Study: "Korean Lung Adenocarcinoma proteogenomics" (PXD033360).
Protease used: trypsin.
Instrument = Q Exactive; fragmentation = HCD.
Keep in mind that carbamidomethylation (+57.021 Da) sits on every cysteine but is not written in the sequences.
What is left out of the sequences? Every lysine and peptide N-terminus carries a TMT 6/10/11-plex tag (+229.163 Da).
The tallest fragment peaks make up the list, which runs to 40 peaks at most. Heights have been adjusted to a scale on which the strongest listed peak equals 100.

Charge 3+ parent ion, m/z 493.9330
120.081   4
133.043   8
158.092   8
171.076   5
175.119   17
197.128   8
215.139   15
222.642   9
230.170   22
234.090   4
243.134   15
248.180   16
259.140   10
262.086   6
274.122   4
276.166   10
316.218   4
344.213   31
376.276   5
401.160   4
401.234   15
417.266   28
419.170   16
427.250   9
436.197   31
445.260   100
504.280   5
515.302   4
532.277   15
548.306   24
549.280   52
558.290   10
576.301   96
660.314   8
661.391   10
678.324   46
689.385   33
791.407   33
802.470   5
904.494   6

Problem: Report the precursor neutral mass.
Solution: It is 1478.777 Da, since (m/z − 1.00728) × 3 gives that value.

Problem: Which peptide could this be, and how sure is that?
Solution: NTMILEICTR
Assignment confidence: very high

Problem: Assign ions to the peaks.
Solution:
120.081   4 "n/a"
133.043   8 "imm. C(cam)"
158.092   8 "y1-NH3"
171.076   5 "n/a"
175.119   17 "y1"
197.128   8 "n/a"
215.139   15 "LE-CO internal"
222.642   9 "n/a"
230.170   22 "intact tag"
234.090   4 "CT-CO internal"
243.134   15 "LE internal"
248.180   16 "n/a"
259.140   10 "y2-NH3"
262.086   6 "CT internal"
274.122   4 "IC internal"
276.166   10 "y2"
316.218   4 "a1"
344.213   31 "b1"
376.276   5 "n/a"
401.160   4 "n/a"
401.234   15 "n/a"
417.266   28 "a2"
419.170   16 "y3-NH3"
427.250   9 "b2-H2O"
436.197   31 "y3"
445.260   100 "b2"
504.280   5 "n/a"
515.302   4 "n/a"
532.277   15 "n/a"
548.306   24 "a3"
549.280   52 "y4"
558.290   10 "b3-H2O"
576.301   96 "b3"
660.314   8 "y5-H2O"
661.391   10 "a4"
678.324   46 "y5"
689.385   33 "b4"
791.407   33 "y6"
802.470   5 "b5"
904.494   6 "y7"

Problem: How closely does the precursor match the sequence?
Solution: The deviation from the calculated m/z of 493.9335 is -1.1 ppm.

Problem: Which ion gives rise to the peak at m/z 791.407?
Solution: The identity of the m/z 791.407 peak is y6: the last 6 residues (LEICTR), charge 1+.